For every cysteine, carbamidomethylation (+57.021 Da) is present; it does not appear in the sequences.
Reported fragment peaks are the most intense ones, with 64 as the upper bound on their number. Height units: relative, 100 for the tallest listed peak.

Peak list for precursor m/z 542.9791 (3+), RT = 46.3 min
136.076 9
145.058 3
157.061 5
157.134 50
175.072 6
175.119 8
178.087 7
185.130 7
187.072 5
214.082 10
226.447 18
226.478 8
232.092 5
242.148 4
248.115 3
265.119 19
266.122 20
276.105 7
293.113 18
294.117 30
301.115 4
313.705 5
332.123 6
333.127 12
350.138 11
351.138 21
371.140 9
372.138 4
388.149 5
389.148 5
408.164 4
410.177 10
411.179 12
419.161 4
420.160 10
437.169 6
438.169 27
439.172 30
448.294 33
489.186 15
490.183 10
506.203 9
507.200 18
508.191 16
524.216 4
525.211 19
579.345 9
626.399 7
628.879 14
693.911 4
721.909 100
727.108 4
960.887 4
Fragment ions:
157.134: a2
175.119: y1
185.130: b2
242.148: b3
313.705: y6^2
448.294: y8^2
579.345: y10^2
626.399: y6
628.879: y11^2
721.909: y13^2
Peptide call: AIGEVFDLRPGAIIR (confidence 70%) / AIGEVFDLRPAAIVR (confidence 15%)
Precursor neutral mass: 1625.915 Da

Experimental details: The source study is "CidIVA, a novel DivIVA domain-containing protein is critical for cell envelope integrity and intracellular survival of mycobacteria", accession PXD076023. Protein cleavage by trypsin. For these measurements the instrument was orbitrap and fragmentation was done by HCD.